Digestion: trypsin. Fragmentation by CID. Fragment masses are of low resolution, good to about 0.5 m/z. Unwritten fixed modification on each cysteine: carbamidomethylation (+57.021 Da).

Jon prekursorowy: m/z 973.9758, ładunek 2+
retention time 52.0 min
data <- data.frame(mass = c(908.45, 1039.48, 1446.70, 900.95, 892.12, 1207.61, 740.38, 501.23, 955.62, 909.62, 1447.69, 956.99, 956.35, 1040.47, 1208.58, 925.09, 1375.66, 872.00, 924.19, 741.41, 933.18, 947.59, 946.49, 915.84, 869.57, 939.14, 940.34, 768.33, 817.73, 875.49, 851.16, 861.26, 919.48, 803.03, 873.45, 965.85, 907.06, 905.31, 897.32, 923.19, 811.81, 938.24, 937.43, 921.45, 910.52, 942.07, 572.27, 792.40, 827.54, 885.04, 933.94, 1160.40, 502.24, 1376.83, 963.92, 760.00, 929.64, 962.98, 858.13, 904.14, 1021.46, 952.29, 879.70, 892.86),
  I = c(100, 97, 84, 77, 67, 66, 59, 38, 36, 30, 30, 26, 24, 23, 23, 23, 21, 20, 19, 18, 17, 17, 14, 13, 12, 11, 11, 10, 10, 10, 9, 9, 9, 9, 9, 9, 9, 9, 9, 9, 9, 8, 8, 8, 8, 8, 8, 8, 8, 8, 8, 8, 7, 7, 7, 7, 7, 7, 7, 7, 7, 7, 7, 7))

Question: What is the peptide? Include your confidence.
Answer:
#1 DTEGEHVTGLPAPAAPASVQ - 0.99

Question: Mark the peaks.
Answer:
- 908.45: y10
- 1039.48: b10
- 1446.70: b15
- 900.95: b19(2+)
- 1207.61: b12
- 740.38: y8
- 501.23: y5
- 909.62: y10 13C
- 1447.69: b15 13C
- 1040.47: b10 13C
- 1208.58: b12 13C
- 1375.66: b14
- 741.41: y8 13C
- 768.33: b7
- 572.27: y6
- 792.40: y17-H2O(2+)
- 502.24: y5 13C
- 1376.83: b14 13C
- 1021.46: b10-H2O